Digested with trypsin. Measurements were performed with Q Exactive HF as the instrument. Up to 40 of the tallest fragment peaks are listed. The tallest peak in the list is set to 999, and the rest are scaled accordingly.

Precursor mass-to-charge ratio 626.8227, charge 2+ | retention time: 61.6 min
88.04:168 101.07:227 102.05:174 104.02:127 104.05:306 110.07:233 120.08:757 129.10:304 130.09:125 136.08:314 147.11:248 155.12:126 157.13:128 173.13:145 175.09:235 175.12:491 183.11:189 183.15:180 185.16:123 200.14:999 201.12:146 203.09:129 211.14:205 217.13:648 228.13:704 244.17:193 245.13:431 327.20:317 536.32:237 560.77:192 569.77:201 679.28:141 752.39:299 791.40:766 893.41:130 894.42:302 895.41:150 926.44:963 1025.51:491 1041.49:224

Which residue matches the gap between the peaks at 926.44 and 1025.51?
A gap of 99.07 fits valine (V), residue mass 99.07.

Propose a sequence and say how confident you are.
NLVC[Propionamide]TDLFTR 0.99

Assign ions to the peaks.
m/z 88.04: imm(D)
m/z 120.08: imm(F)
m/z 175.12: y1
m/z 200.14: a2
m/z 228.13: b2
m/z 327.20: b3
m/z 536.32: y4
m/z 752.39: y6
m/z 926.44: y7
m/z 1025.51: y8

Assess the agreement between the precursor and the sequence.
Calculated m/z 626.8214 implies an error of +2.1 ppm.

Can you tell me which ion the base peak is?
m/z: 200.14 | Ion: a2 | Description: the first 2 residues (NL), charge 1+, minus CO